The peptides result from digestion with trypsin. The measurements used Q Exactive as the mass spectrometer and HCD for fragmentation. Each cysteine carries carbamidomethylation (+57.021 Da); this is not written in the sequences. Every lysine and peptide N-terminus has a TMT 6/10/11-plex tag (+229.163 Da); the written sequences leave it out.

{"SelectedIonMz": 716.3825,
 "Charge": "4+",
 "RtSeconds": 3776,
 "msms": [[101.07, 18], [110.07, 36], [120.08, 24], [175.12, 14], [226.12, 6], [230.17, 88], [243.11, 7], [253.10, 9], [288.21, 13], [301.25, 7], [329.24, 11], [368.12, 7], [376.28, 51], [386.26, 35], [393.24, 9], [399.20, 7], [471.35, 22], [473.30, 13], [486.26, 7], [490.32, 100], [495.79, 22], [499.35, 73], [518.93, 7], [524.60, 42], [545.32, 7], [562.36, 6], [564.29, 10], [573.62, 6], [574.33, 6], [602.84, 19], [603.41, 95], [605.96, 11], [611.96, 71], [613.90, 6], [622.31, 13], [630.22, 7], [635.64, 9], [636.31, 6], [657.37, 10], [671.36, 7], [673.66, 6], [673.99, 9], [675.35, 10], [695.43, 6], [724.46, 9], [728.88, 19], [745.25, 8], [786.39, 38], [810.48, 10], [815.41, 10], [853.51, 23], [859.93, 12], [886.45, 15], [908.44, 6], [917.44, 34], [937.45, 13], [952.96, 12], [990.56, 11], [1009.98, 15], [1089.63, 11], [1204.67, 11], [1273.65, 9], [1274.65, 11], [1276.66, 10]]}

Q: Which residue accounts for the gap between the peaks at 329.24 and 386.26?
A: The gap is 57.02, which matches glycine (G), residue mass 57.02.

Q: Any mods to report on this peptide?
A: None to report.

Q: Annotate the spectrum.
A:
376.28 → y1
490.32 → y2
603.41 → y3
329.24 → b1
386.26 → b2
499.35 → b3
724.46 → b5
853.51 → b6
990.56 → b7
495.79 → b7++
1089.63 → b8
545.32 → b8++
1204.67 → b9
602.84 → b9++
671.36 → b10++
728.88 → b11++
486.26 → b11+++
786.39 → b12++
524.60 → b12+++
859.93 → b13++
573.62 → b13+++
917.44 → b14++
611.96 → b14+++
952.96 → b15++
635.64 → b15+++
1009.98 → b16++
673.66 → b16+++
473.30 → y2-NH3
908.44 → b14-H2O++
301.25 → a1
471.35 → a3
226.12 → internal PQ
243.11 → internal NQ
253.10 → internal DH
368.12 → internal DHD
101.07 → Q immonium
110.07 → H immonium
120.08 → F immonium
230.17 → whole tag
673.99 → b16+++ 13C

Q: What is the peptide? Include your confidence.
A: VGIPQEHVDHDDFDANQLLNK
Posterior probability: 0.99

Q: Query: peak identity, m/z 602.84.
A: Ion: b9++. m/z: 602.84. Corresponds to the first 9 residues (VGIPQEHVD), charge 2+.

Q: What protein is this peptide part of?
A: Disabled homolog 2 (Dab2, P98078, Mus musculus), residues 688 to 708.